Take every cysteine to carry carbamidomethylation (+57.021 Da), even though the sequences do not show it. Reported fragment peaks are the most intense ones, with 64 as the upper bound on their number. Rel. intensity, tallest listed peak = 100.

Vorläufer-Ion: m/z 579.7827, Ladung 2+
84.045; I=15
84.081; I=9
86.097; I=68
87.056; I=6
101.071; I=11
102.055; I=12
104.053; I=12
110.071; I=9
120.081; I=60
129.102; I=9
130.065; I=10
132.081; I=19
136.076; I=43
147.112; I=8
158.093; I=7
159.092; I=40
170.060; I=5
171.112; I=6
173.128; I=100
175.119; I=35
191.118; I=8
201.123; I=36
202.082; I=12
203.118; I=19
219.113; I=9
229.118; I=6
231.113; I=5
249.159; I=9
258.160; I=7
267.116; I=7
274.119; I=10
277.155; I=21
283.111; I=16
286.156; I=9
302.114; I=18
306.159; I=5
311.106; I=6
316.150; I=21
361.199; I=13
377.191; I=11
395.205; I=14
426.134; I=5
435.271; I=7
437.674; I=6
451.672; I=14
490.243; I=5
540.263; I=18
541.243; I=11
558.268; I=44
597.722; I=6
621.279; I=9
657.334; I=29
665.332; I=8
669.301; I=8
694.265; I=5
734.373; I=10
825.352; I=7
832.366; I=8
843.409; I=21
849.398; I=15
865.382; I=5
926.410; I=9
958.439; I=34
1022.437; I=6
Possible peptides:
- SLDWVYGYR (secure)
Modifications: none; Chemical formula: C55H75N13O15; Precursor mass error: +0.2 ppm; Intensity explained: 54%; Bond coverage: 6 of 8; Protein match: Echinoderm microtubule-associated protein-like 3 (EML3, Q32P44); Species: Homo sapiens; Observed mass: 1157.551 Da; Order taken from the database: S1-L2, G7-Y8
Fragment assignments:
175.12: y_1
395.21: y_3
558.27: y_4
657.33: y_5
843.41: y_6
958.44: y_7
201.12: b_2
316.15: b_3
158.09: y_1-NH3
377.19: y_3-H2O
541.24: y_4-NH3
173.13: a_2
229.12: int. LD
258.16: int. WV-CO
274.12: int. DW-CO
286.16: int. WV
302.11: int. DW
86.10: Imm-L/I
136.08: Imm-Y
159.09: Imm-W

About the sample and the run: Sample species: Homo sapiens. The sample: material: peripheral blood mononuclear cell nuclear extract; treatment: none (nuclear proteome); extract: nuclear extract, FASP digest; method: label-free, SAX fractionation; fraction: SAX pH 3. Fragmented by HCD.